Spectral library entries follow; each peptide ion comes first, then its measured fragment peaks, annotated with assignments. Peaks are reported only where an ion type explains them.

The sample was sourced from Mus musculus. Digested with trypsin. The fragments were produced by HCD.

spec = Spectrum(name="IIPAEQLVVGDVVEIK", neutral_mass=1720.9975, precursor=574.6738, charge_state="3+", peak_list=[(130.086, 12, "y(1)-NH3"), (147.113, 20, "y(1)"), (199.181, 100, "a(2)"), (227.175, 13, "b(2)"), (260.197, 32, "y(2)"), (272.124, 44, "internal-VGD"), (298.140, 43, "internal-PAE"), (328.187, 10, "internal-VVE"), (371.192, 34, "internal-EQL"), (371.228, 21, "y(3)-H2O"), (426.199, 60, "internal-PAEQ"), (488.307, 13, "y(4)"), (539.283, 52, "internal-PAEQL"), (587.376, 10, "y(5)"), (652.366, 15, "b(6)"), (759.422, 39, "y(7)"), (858.490, 14, "y(8)")])
ID confidence: 99%

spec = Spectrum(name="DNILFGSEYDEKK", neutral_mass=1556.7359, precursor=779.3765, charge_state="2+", peak_list=[(102.055, 2, "imm(E)"), (120.081, 20, "imm(F)"), (129.102, 39, "y(1)-H2O"), (130.086, 13, "y(1)-NH3"), (136.076, 18, "imm(Y)"), (147.113, 14, "y(1)"), (202.082, 11, "a(2)"), (212.067, 10, "b(2)-H2O"), (213.051, 9, "b(2)-NH3"), (217.082, 3, "internal-SE"), (228.134, 2, "internal-NI"), (230.077, 100, "b(2)"), (233.165, 7, "internal-LF-CO"), (240.134, 12, "internal-EK-H2O"), (256.093, 2, "internal-GSE-H2O"), (258.145, 6, "internal-EK"), (261.160, 2, "internal-LF"), (274.103, 2, "internal-GSE"), (275.208, 6, "y(2)"), (279.097, 2, "internal-YD"), (315.166, 11, "a(3)"), (343.161, 37, "b(3)"), (386.240, 2, "y(3)-H2O"), (390.129, 2, "internal-EYD-H2O"), (404.250, 6, "y(3)"), (408.141, 2, "internal-EYD"), (456.246, 2, "b(4)"), (519.278, 3, "y(4)"), (898.417, 2, "y(7)"), (937.435, 2, "y(8)-H2O"), (955.435, 19, "y(8)"), (1102.503, 16, "y(9)"), (1215.582, 6, "y(10)")])
ID confidence: 99%

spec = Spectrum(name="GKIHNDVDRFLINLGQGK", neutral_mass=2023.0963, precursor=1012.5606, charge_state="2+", peak_list=[(101.071, 14, "imm(Q)"), (110.072, 81, "imm(H)"), (120.081, 12, "imm(F)"), (129.103, 100, "y(1)-H2O"), (130.086, 20, "y(1)-NH3"), (147.113, 25, "y(1)"), (186.088, 13, "internal-GQ"), (186.124, 70, "b(2)"), (200.139, 14, "internal-IN-CO"), (204.134, 88, "y(2)"), (223.156, 13, "internal-IH-CO"), (228.134, 24, "internal-IN"), (251.150, 27, "internal-IH"), (252.109, 20, "internal-HN"), (271.213, 5, "a(3)"), (281.197, 50, "b(3)-H2O"), (299.171, 10, "internal-LGQ"), (299.208, 25, "b(3)"), (314.182, 24, "y(3)-H2O"), (315.167, 44, "y(3)-NH3"), (332.193, 19, "y(3)"), (367.136, 19, "internal-HND"), (372.188, 12, "y(4)-NH3"), (389.214, 87, "y(4)"), (408.272, 39, "a(4)"), (436.266, 28, "b(4)"), (502.298, 29, "y(5)"), (550.311, 10, "b(5)"), (591.804, 9, "b(10)++"), (599.315, 12, "y(6)-NH3"), (616.342, 43, "y(6)"), (665.335, 16, "b(6)"), (729.424, 17, "y(7)"), (761.912, 21, "b(13)++"), (762.410, 25, "b(13)++ isotope"), (818.453, 5, "b(14)++"), (846.961, 5, "b(15)++"), (854.948, 9, "y(15)-NH3++"), (863.455, 20, "y(15)++"), (879.430, 9, "b(8)"), (910.995, 5, "b(16)++"), (911.488, 12, "y(16)-NH3++"), (1004.046, 13, "precursor-NH3++"), (1004.547, 21, "precursor-NH3++ isotope"), (1035.534, 5, "b(9)"), (1128.647, 13, "y(10)-NH3"), (1145.679, 25, "y(10)"), (1295.686, 19, "b(11)"), (1359.764, 14, "y(12)"), (1360.779, 16, "y(12) isotope"), (1380.766, 12, "a(12)"), (1408.759, 12, "b(12)"), (1409.770, 19, "b(12) isotope"), (1522.801, 18, "b(13)"), (1523.814, 21, "b(13) isotope"), (1588.845, 19, "y(14)"), (1589.846, 29, "y(14) isotope"), (1607.906, 9, "a(14)"), (1635.890, 5, "b(14)"), (1725.895, 5, "y(15)")])
ID confidence: 99%

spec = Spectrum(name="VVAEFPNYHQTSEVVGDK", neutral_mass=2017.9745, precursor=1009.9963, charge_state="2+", peak_list=[(110.072, 16, "imm(H)"), (120.081, 30, "imm(F)"), (129.102, 46, "y(1)-H2O"), (130.087, 16, "y(1)-NH3"), (147.113, 63, "y(1)"), (171.113, 8, "internal-VA"), (171.149, 99, "a(2)"), (173.092, 7, "internal-AE-CO"), (199.145, 100, "b(2)"), (201.088, 46, "internal-AE"), (212.103, 38, "internal-PN"), (262.140, 41, "y(2)"), (270.181, 93, "b(3)"), (277.119, 10, "internal-EF"), (300.156, 30, "internal-VAE"), (301.130, 8, "internal-YH"), (319.161, 72, "y(3)"), (348.155, 39, "internal-AEF"), (399.224, 36, "b(4)"), (418.230, 56, "y(4)"), (447.225, 11, "internal-VAEF"), (640.283, 26, "internal-PNYHQ"), (646.337, 7, "y(6)"), (728.347, 7, "y(13)-H2O++"), (733.369, 11, "y(7)"), (737.353, 77, "y(13)++"), (810.884, 14, "y(14)++"), (834.419, 32, "y(8)"), (945.444, 9, "y(9)-NH3"), (962.479, 31, "y(9)"), (1057.500, 9, "b(9)"), (1099.537, 52, "y(10)"), (1262.607, 20, "y(11)"), (1473.698, 86, "y(13)")])
ID confidence: 99%